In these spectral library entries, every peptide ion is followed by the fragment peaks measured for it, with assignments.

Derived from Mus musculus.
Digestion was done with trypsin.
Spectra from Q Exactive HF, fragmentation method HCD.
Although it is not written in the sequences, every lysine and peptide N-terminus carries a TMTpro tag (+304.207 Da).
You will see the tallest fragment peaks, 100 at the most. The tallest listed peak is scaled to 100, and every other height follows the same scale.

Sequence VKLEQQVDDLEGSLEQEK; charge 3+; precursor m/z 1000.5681
101.807	3;
104.164	2;
105.305	4;
106.343	3;
107.735	3;
108.974	3;
110.072	5;
118.879	4;
145.137	3;
147.299	3;
175.120	4;
185.175	3;
210.983	3;
230.171	27;
232.177	3;
233.181	11;
274.129	3;
305.215	25 <whole tag>;
325.097	7;
340.041	4;
355.289	12;
369.178	4;
376.289	6 <a1>;
388.289	15;
396.135	12;
404.284	16 <b1>;
418.798	13 <b2(2+)>;
451.321	65 <y1>;
475.341	5 <b3(2+)>;
483.040	3;
509.220	5;
525.867	3;
539.863	15 <b4(2+)>;
562.354	3 <y2-H2O>;
579.383	5;
580.364	41 <y2>;
603.392	5;
603.891	30 <b5(2+)>;
612.403	5;
653.924	17;
667.921	63 <b6(2+)>;
691.397	17 <y3-NH3>;
692.466	7;
694.156	3;
703.460	5;
708.425	34 <y3>;
717.455	35 <b7(2+)>;
758.355	3;
774.469	5;
774.969	45 <b8(2+)>;
791.536	5;
819.458	6 <y4-H2O>;
823.974	4 <b9-NH3(2+)>;
831.982	14;
832.483	100 <b9(2+)>;
835.582	3;
837.469	56 <y4>;
888.525	4;
889.025	33 <b10(2+)>;
944.030	4;
949.674	10 <b3>;
950.553	19 <y5>;
953.546	30 <b11(2+)>;
982.058	14 <b12(2+)>;
994.887	7 <prec-NH3(3+)>;
1007.559	4;
1011.577	4;
1016.073	4;
1016.568	20 <b13-H2O(2+)>;
1025.573	5 <b13(2+)>;
1037.582	15 <y6>;
1051.650	4;
1057.551	4;
1058.550	11;
1078.718	11 <b4>;
1082.122	5 <b14(2+)>;
1094.607	50 <y7>;
1146.638	6 <b15(2+)>;
1173.702	4;
1206.773	17 <b5>;
1223.647	17 <y8>;
1273.765	4;
1336.733	13 <y9>;
1360.824	4;
1375.102	4;
1387.797	6;
1419.775	5;
1421.187	11;
1422.285	6;
1451.757	11 <y10>;
1472.737	5;
1503.819	5;
1557.489	4;
1566.786	13 <y11>;
1616.901	5;
1665.856	4 <y12>;
1779.235	4;
1813.628	4;
1873.668	3;
2907.446	4
Posterior probability: 0.99